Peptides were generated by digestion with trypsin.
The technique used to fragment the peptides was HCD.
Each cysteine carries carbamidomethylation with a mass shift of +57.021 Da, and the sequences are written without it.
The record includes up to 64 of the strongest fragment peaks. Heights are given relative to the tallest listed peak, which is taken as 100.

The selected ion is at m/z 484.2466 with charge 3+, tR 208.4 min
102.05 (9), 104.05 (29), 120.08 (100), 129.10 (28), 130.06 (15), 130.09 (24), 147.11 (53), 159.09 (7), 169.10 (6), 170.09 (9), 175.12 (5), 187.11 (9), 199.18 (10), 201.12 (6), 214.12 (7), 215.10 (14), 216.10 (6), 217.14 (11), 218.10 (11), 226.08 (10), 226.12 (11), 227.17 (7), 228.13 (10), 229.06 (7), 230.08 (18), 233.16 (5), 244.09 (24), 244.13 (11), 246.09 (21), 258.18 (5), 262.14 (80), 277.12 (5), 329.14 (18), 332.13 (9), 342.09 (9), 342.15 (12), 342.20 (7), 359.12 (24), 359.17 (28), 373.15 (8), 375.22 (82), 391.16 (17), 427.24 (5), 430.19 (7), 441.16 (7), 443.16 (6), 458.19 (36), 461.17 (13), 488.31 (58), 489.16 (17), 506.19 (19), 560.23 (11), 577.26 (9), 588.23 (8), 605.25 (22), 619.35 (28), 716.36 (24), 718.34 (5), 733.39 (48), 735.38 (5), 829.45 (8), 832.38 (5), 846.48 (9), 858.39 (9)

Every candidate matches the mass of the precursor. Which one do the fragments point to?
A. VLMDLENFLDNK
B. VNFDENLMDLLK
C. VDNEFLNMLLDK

Answer: C (VDNEFLNMLLDK).

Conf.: firm, 99%
Fragment ions: {"imm E": 102.05, "imm M": 104.05, "imm F": 120.08, "y1-H2O": 129.10, "y1-NH3": 130.09, "y1": 147.11, "a2": 187.11, "internal LL-CO": 199.18, "b2": 215.10, "internal NE-CO": 216.10, "internal NM-CO": 218.10, "internal NE-H2O": 226.08, "internal LL": 227.17, "internal LN": 228.13, "internal DN": 230.08, "internal NE": 244.09, "y2-H2O": 244.13, "internal NM": 246.09, "y2": 262.14, "internal EF": 277.12, "b3": 329.14, "internal LLD": 342.20, "internal DNE": 359.12, "internal LNM": 359.17, "internal NEF-H2O": 373.15, "y3": 375.22, "internal NEF": 391.16, "a4": 430.19, "b4-NH3": 441.16, "b4": 458.19, "y4": 488.31, "internal DNEF": 506.19, "a5": 577.26, "b5-NH3": 588.23, "b5": 605.25, "y5": 619.35, "y6-NH3": 716.36, "b6": 718.34, "y6": 733.39, "y7-NH3": 829.45, "b7": 832.38, "y7": 846.48}